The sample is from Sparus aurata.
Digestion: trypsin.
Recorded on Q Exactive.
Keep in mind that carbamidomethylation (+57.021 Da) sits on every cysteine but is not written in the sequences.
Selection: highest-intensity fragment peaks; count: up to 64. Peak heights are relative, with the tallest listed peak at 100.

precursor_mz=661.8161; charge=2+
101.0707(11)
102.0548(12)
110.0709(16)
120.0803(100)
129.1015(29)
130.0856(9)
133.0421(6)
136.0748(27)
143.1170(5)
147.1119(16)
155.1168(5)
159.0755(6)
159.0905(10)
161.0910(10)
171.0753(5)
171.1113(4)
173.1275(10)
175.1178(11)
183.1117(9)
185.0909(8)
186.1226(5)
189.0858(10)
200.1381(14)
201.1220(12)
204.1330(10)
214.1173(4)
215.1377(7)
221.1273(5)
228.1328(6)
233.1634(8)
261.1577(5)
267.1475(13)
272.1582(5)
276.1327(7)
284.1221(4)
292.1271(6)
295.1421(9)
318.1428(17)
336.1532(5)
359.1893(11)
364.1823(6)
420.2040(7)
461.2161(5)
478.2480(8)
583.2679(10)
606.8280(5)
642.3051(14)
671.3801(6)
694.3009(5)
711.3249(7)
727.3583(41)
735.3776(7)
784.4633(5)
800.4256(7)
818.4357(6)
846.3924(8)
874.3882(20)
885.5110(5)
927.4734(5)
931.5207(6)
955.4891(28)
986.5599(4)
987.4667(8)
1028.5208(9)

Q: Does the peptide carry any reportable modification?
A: No, there is none to report.

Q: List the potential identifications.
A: TSFLYQYTDGK (prob. 99%)

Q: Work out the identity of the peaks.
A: [(101.0707, "imm. Q"), (120.0803, "imm. F"), (129.1015, "y1-H2O"), (130.0856, "y1-NH3"), (136.0748, "imm. Y"), (147.1119, "y1"), (161.0910, "a2"), (171.0753, "b2-H2O"), (186.1226, "y2-H2O"), (189.0858, "b2"), (204.1330, "y2"), (318.1428, "b3-H2O"), (336.1532, "b3"), (420.2040, "y4"), (583.2679, "y5"), (694.3009, "y6-NH3"), (711.3249, "y6"), (874.3882, "y7"), (987.4667, "y8")]

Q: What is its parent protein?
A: small monomeric GTPase (RAB27A, A0A671YNP7), residues 23 to 33.

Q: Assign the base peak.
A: You are looking at imm. F at m/z 120.0803, which corresponds to the immonium ion of phenylalanine.